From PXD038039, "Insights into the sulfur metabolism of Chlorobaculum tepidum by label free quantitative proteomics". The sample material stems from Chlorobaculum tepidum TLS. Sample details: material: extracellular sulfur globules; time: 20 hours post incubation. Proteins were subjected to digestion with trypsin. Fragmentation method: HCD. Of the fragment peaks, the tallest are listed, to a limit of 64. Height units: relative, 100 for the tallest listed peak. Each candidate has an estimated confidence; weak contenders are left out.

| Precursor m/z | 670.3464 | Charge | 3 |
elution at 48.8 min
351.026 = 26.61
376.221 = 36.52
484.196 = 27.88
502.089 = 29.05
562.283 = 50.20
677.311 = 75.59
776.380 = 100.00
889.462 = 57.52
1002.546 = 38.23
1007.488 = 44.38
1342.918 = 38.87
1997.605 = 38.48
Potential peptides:
1. SVM(ox)TM(ox)LAQLIIVDGEGATK (confidence 90%)
Mods: oxidation on M3 and oxidation on M5
Chemical formula: C85H149N21O30S2
Precursor error: -2.3 ppm
Source protein: Arginine biosynthesis bifunctional protein ArgJ (argJ, P59611)
Position in protein: 263-281
Peak annotations:
y4	376.221
y6	562.283
y7	677.311
y8	776.380
y9	889.462
y10	1002.546
b9	1007.488